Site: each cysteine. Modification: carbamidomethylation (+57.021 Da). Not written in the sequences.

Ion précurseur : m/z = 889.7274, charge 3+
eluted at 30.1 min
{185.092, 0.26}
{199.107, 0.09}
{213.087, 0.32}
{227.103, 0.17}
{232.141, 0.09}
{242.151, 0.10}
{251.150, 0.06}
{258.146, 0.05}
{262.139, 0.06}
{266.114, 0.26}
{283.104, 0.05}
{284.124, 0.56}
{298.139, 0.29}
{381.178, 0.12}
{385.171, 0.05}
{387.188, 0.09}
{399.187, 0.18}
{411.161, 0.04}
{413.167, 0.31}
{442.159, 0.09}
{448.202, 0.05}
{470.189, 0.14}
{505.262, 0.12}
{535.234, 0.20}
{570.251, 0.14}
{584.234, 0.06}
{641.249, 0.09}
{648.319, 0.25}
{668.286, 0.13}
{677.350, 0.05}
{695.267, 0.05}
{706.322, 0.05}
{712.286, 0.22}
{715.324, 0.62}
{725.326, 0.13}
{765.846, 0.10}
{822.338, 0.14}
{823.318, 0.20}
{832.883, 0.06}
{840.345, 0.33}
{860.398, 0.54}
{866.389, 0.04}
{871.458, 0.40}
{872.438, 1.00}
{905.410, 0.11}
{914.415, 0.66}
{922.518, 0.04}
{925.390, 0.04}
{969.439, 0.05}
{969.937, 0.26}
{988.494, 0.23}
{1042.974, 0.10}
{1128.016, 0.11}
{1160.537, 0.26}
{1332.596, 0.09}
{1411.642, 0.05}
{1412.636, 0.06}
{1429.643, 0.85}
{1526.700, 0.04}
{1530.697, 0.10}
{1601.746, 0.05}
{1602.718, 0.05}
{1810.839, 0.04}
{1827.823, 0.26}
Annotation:
505.262  y4+
860.398  y7+
988.494  y8+
1160.537  y10+
1332.596  y12+
1429.643  y13+
715.324  y13++
1530.697  y14+
765.846  y14++
1601.746  y15+
1827.823  y17+
914.415  y17++
1128.016  y22++
213.087  b2+
284.124  b3+
413.167  b4+
470.189  b5+
584.234  b6+
641.249  b7+
712.286  b8+
840.345  b9+
258.146  y2-H2O+
387.188  y3-NH3+
1411.642  y13-H2O+
706.322  y13-H2O++
905.410  y17-H2O++
969.439  y18-H2O++
969.937  y18-NH3++
266.114  b3-H2O+
695.267  b8-NH3+
822.338  b9-H2O+
823.318  b9-NH3+
185.092  a2+
385.171  a4+
199.107  TP internal
227.103  PE internal
298.139  PAE internal
399.187  PEAT internal
442.159  PGDGD internal
570.251  PGDGDK internal
1412.636  y13-H2O+ isotope
Top hit: DPAEGNGAQPEATPGDGDKPEETQEK
Certainty: 0.99
Modifications: none; Chemical formula: C108H167N31O48; Precursor mass error: +0.9 ppm; Backbone bonds with an ion: 16 of 25; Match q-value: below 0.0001; Protein's organism: Mus musculus; Observed mass: 2666.160 Da; Order taken from the database: D1-P2, P10-E11, G15-D16, G17-D18, P20-E22, T23-K26

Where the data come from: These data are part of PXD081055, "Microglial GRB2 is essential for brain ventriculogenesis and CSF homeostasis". Derived from Mus musculus. Sample conditions: material: whole brain; genotype: wild type (Grb2 fl/fl control). The peptides result from digestion with trypsin. Note that the data were acquired on Q Exactive Plus with HCD fragmentation.